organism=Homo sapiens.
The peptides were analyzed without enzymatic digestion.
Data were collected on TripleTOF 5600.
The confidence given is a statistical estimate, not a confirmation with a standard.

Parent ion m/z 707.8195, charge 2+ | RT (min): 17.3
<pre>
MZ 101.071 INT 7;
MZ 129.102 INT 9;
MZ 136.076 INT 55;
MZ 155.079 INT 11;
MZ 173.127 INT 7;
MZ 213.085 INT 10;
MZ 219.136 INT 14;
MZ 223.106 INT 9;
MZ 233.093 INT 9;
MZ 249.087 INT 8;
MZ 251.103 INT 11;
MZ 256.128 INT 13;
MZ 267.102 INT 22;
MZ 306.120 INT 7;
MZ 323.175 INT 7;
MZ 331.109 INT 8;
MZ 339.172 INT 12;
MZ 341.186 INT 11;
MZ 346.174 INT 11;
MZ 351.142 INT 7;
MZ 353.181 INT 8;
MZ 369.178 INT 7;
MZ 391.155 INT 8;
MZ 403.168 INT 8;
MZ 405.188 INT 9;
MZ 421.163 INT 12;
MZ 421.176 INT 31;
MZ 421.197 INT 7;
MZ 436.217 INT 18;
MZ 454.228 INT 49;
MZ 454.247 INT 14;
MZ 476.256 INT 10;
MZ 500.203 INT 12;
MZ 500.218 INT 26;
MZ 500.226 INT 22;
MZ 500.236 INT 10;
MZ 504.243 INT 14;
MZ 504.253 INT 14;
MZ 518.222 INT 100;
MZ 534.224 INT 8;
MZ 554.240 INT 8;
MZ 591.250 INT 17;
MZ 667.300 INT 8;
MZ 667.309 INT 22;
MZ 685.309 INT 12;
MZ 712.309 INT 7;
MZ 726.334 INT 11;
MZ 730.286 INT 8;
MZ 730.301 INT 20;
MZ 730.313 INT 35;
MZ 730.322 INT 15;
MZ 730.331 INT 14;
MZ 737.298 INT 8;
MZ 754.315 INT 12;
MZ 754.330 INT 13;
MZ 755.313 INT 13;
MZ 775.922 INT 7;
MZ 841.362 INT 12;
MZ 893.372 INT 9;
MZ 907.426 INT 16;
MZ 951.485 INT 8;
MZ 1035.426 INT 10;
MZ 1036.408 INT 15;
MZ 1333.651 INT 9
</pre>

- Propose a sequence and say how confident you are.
  YSITGYPDPPGTM[+15.9949]
Probability correct: 99%
Other candidates: none found

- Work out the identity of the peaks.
  imm(Y) 136.076, internal PG 155.079, internal PD 213.085, a2 223.106, b2-H2O 233.093, y2-H2O 249.087, b2 251.103, internal PGT 256.128, y2 267.102, b3-H2O 346.174, internal PPGT 353.181, y4-H2O 403.168, y4 421.176, y5-CH4SO 454.228, y5-H2O 500.218, b5-H2O 504.243, y5 518.222, b6-H2O 667.309, b6 685.309, y7-H2O 712.309, y7 730.313, y8 893.372

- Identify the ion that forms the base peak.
  It is y5 at m/z 518.222: the last 5 residues (PPGTM), charge 1+.